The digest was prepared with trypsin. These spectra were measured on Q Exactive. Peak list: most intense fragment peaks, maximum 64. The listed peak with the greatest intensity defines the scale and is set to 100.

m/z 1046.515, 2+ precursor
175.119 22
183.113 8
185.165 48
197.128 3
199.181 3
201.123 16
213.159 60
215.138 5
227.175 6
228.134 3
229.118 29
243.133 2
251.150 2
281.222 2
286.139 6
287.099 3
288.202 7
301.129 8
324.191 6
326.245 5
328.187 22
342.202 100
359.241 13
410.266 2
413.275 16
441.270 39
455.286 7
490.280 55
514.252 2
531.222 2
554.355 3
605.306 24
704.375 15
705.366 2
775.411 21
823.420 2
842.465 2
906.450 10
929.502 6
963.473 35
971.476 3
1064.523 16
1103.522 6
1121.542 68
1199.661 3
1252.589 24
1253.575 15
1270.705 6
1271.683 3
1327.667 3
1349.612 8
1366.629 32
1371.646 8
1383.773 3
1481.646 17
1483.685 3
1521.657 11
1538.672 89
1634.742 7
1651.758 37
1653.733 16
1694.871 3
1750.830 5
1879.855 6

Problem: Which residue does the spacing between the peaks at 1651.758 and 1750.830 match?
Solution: The spacing comes out at 99.072. That corresponds to valine (V), residue mass 99.068.

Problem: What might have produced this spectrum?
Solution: IVEVLGDNMGTGMAVDMALR
Reliability: very high, 99%
Lower-ranked matches: nothing close

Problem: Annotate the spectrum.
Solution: 175.12 = y1+; 185.17 = a2+; 201.12 = int(VE-CO); 213.16 = b2+; 229.12 = int(VE); 286.14 = int(LGD); 287.10 = int(GDN); 288.20 = y2+; 324.19 = b3-H2O+; 328.19 = int(VEV); 342.20 = b3+; 359.24 = y3+; 413.28 = a4+; 441.27 = b4+; 490.28 = y4+; 554.36 = b5+; 605.31 = y5+; 704.38 = y6+; 775.41 = y7+; 823.42 = b8-NH3+; 906.45 = y8+; 963.47 = y9+; 971.48 = b9+; 1064.52 = y10+; 1103.52 = y11-H2O+; 1121.54 = y11+; 1252.59 = y12+; 1366.63 = y13+; 1481.65 = y14+; 1521.66 = y15-NH3+; 1538.67 = y15+; 1634.74 = y16-NH3+; 1651.76 = y16+; 1750.83 = y17+; 1879.86 = y18+

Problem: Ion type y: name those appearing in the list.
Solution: y1, y2, y3, y4, y5, y6, y7, y8, y9, y10, y11, y12, y13, y14, y15, y16, y17 and y18.